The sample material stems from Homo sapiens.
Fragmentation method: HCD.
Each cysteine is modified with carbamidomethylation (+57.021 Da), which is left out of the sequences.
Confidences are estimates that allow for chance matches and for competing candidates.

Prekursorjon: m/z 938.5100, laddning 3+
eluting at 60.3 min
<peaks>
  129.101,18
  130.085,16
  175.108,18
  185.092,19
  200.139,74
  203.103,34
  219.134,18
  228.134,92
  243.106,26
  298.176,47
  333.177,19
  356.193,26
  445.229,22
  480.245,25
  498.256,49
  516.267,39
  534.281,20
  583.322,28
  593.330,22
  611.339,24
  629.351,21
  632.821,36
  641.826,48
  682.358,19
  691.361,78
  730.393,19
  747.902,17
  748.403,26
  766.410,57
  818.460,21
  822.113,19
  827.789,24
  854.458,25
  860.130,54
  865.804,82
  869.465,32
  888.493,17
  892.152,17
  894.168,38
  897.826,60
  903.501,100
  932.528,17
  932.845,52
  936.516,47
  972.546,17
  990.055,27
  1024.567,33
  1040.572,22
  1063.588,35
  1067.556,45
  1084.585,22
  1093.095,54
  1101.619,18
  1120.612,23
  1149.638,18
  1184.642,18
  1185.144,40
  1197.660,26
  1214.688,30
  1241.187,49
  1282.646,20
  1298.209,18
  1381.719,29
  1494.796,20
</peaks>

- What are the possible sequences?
  TTIEAIHGLMSQVIKDKLFNQINIS (firm, 99%)

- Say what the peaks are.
  219.134 y(2) +IS, 333.177 y(3) +N, 1024.567 y(18)(2+), 1093.095 y(19)(2+) +H, 1149.638 y(20)(2+) +I, 203.103 b(2) +TT, 445.229 b(4) +IE, 516.267 b(5) +A, 629.351 b(6) +I, 766.410 b(7) +H, 936.516 b(9) +GL, 1067.556 b(10) +M, 534.281 b(10)(2+), 1282.646 b(12) +SQ, 641.826 b(12)(2+), 1381.719 b(13) +V, 691.361 b(13)(2+), 1494.796 b(14) +I, 747.902 b(14)(2+), 869.465 b(16)(2+) +KD, 990.055 b(18)(2+) +KL, 1063.588 b(19)(2+) +F, 1120.612 b(20)(2+) +N, 1184.642 b(21)(2+) +Q, 1241.187 b(22)(2+) +I, 1298.209 b(23)(2+) +N, 1084.585 y(19)-NH3(2+), 185.092 b(2)-H2O, 298.176 b(3)-H2O, 498.256 b(5)-H2O, 611.339 b(6)-H2O, 748.403 b(7)-H2O, 632.821 b(12)-H2O(2+), 682.358 b(13)-H2O(2+), 175.108 a(2), 932.845 parent-NH3(3+), 200.139 QV-CO internal, 228.134 QV internal, 356.193 NQI internal, 1185.144 b(21)(2+) iso1

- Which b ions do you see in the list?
  b2, b4, b5, b6, b7, b9, b10, b12, b13, b14, b16, b18, b19, b20, b21, b22 and b23.

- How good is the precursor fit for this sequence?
  The deviation from the calculated m/z of 938.5125 is -2.7 ppm.

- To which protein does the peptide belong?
  COP9 signalosome complex subunit 5 (COPS5, Q92905), residues 310 to 334.

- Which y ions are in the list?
  y2, y3, y18, y19 and y20.